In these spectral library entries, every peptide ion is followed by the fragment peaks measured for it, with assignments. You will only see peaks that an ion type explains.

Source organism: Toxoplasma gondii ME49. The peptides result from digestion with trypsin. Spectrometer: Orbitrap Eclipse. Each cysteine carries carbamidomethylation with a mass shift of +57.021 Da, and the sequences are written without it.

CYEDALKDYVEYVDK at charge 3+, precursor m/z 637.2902
129.10 54 y1-H2O
130.09 16 y1-NH3
133.04 33 a1
136.08 51 Imm-Y
147.11 21 y1
229.12 13 internal VE
262.14 42 y2
296.11 100 a2
316.11 16 internal EDA
324.10 16 b2
361.21 21 y3
524.27 28 y4
635.31 12 y5-H2O
653.32 29 y5
752.38 21 y6
784.88 15 y13-H2O++
785.38 19 y13-H2O++ iso1
793.89 29 y13++
794.39 40 y13++ iso1
875.42 15 y14++
875.92 21 y14++ iso1
915.45 23 y7
1030.47 41 y8
Reliability: very high, 99%

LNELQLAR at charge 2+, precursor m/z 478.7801
84.04 10 Imm-E-H2O
86.10 100 Imm-L/I
175.12 46 y1
228.13 27 b2
313.19 22 internal QLA
357.18 15 b3
487.30 67 y4
600.39 38 y5
729.42 73 y6
826.43 14 y7-NH3
843.47 33 y7
Reliability: very high, 98%

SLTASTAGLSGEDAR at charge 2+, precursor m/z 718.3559
173.13 34 a2
175.12 20 y1
201.12 30 b2
246.16 45 y2
284.16 26 b3-H2O
302.17 13 b3
343.20 11 internal TAGL
355.20 19 b4-H2O
547.26 17 y5
634.28 41 y6
747.37 19 y7
804.39 100 y8
875.42 52 y9
976.47 45 y10
1063.50 67 y11
1134.54 30 y12
1235.59 25 y13
Reliability: very high, 99%

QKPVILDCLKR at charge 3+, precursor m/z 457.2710
120.08 12 b2-H2O++
158.09 15 y1-NH3
169.13 68 internal PV-CO
175.12 35 y1
197.13 71 internal PV
239.15 58 b2-H2O
240.13 37 b2-NH3
303.22 12 y2
310.21 22 internal PVI
337.19 7 b3-NH3
346.18 9 y5++
371.89 13 y9+++
402.73 22 y6++
416.30 10 y3
451.27 12 precursor-H2O+++
459.27 24 y7++
508.80 8 y8++
548.36 10 b5-H2O
549.34 10 b5-NH3
557.33 60 y9++
576.33 46 y4
691.36 88 y5
804.44 98 y6
917.53 100 y7
1016.59 24 y8
Reliability: very high, 99%

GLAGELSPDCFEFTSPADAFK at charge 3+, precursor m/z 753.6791
120.08 100 Imm-F
143.12 26 a2
147.11 14 y1
171.11 28 b2
213.09 18 internal PD
242.15 14 b3
284.12 23 internal PAD
294.18 14 y2
324.67 18 y6++
365.22 16 y3
373.12 22 internal PDC
400.22 15 a5
428.21 18 b5
480.25 14 y4
610.32 16 b7-H2O
628.33 15 b7
648.34 96 y6
649.23 22 internal PDCFE
735.37 81 y7
836.42 73 y8
983.48 69 y9
1112.53 26 y10
1276.56 20 b12
Reliability: very high, 99%